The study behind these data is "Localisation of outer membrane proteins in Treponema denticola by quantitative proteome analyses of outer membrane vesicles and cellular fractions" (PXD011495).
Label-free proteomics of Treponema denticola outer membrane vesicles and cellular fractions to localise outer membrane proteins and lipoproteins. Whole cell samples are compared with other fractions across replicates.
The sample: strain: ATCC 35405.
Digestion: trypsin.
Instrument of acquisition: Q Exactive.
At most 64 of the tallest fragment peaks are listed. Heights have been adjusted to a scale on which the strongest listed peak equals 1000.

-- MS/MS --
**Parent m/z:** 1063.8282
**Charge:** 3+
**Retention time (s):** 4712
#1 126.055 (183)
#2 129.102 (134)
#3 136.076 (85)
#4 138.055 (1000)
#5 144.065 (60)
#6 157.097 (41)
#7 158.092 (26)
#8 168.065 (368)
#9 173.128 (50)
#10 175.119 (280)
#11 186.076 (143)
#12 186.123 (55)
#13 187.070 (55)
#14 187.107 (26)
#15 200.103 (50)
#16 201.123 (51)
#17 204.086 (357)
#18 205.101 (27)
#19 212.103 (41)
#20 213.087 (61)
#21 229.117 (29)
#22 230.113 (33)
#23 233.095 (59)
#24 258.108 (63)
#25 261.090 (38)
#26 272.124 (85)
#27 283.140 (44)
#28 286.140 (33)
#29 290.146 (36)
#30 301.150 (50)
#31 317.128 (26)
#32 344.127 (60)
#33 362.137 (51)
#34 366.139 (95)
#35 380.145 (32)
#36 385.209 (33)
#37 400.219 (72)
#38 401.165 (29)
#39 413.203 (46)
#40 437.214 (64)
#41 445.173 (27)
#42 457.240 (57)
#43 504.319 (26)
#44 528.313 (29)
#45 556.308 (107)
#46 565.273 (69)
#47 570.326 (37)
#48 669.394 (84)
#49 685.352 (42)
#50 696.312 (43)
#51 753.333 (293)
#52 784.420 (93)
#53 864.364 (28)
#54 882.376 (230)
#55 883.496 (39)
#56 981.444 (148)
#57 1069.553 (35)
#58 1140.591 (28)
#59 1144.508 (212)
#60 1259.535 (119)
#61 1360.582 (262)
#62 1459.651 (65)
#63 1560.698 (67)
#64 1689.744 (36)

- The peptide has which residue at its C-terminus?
  Arginine, written R.

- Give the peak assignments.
  129.10 → a2
136.08 → Imm-Y
157.10 → b2
158.09 → y1-NH3
173.13 → int. TV-CO
175.12 → y1
186.12 → int. GK
187.07 → int. GE
200.10 → int. AQ
201.12 → int. TV
205.10 → int. TM-CO
212.10 → int. QT-H2O
229.12 → int. ID
230.11 → int. QT
233.10 → int. TM
258.11 → int. GEA
261.09 → int. ME
272.12 → int. DGV
283.14 → y4(2+)
286.14 → int. VGE
290.15 → y2
301.15 → int. GKD
317.13 → int. GMQ
344.13 → int. TME-H2O
362.14 → int. TME
380.15 → int. TDY
385.21 → int. DGVI
400.22 → b4
401.17 → int. DVGE
437.21 → y3
457.24 → b5
528.31 → a6
556.31 → b6
565.27 → y4
669.39 → b7
685.35 → b14(2+)
696.31 → y5
753.33 → y6
784.42 → b8
864.36 → y7-H2O
882.38 → y7
883.50 → b9
981.44 → y8
1069.55 → b11
1140.59 → b12
1144.51 → y9
1259.54 → y10
1360.58 → y11
1459.65 → y12
1560.70 → y13
1689.74 → y14

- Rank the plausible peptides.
  VGKDGVIDVGEAQTMETVTDYVEGMQFDR (0.99)

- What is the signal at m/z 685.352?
  The peak at m/z 685.352 belongs to b14(2+), i.e. the first 14 residues (VGKDGVIDVGEAQT), charge 2+.

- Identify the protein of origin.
  Chaperonin GroEL (groEL, Q73NH7), residues 168 to 196.

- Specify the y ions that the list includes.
  y1, y2, y3, y4, y5, y6, y7, y8, y9, y10, y11, y12, y13 and y14.

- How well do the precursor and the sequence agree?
  Taking 1063.8287 as the calculated m/z, the error equals -0.4 ppm.